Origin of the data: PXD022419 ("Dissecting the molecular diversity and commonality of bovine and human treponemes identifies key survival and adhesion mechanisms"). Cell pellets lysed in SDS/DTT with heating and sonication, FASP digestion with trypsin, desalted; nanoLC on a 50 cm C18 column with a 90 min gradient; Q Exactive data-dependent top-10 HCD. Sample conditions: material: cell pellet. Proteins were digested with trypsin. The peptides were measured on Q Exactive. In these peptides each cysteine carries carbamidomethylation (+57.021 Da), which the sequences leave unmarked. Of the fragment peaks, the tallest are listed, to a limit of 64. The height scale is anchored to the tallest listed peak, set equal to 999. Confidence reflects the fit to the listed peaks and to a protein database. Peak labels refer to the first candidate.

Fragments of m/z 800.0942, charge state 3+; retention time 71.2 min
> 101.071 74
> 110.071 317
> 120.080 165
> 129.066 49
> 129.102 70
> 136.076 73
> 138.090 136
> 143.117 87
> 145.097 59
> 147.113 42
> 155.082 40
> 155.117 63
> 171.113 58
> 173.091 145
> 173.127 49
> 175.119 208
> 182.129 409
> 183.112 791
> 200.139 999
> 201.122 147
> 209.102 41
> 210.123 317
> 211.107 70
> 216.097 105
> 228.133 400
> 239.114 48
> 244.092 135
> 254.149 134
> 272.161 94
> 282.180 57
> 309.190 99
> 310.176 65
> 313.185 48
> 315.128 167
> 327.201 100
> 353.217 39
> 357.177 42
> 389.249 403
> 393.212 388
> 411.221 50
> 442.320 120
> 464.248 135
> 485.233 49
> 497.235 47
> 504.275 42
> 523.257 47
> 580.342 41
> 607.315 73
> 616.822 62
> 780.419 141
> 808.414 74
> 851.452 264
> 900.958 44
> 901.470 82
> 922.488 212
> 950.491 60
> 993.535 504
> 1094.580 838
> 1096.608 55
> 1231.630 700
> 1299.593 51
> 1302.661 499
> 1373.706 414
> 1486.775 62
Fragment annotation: y1+ +R 175.119, y3+ +TL 389.249, y4+ +D 504.275, y5++ +I 309.190, y6+ +Y 780.419, y7+ +A 851.452, y8+ +A 922.488, y9+ +A 993.535, y10+ +T 1094.580, y11+ +H 1231.630, y12+ +A 1302.661, y13+ +A 1373.706, y14+ +I 1486.775, y18++ 900.958, y19++ +V 950.491, b2+ +QV 228.133, b3+ +V 327.201, b12+ 1096.608, y11-H2O++ 607.315, b2-H2O+ 210.123, b2-NH3+ 211.107, b3-NH3+ 310.176, b4-NH3+ 411.221, b6-H2O+ 580.342, a1+ 101.071, a2+ 200.139, int GA 129.066, int AV-CO 143.117, int TA-CO 145.097, int TA-H2O 155.082, int AV 171.113, int TA 173.091, int VT-CO 173.127, int VT-H2O 183.112, int VT 201.122, int AH 209.102, int HT 239.114, int ADG 244.092, int VTA-H2O 254.149, int VTA 272.161, int GAIA 313.185, int ADGA 315.128, int AVAD 357.177, H immonium 110.071, Y immonium 136.076
Potential peptides:
#1 QVVTAVADGAIAAHTAAAYIDTLR (prob. 0.99)
Modifications: none | Elemental formula: C105H172N30O34 | Precursor error: -1.9 ppm | Explained intensity: 81% | Bonds covered: 17 of 23 | Residues the ladder does not order: Q1-V2, T4-A5, A7-A10, T22-L23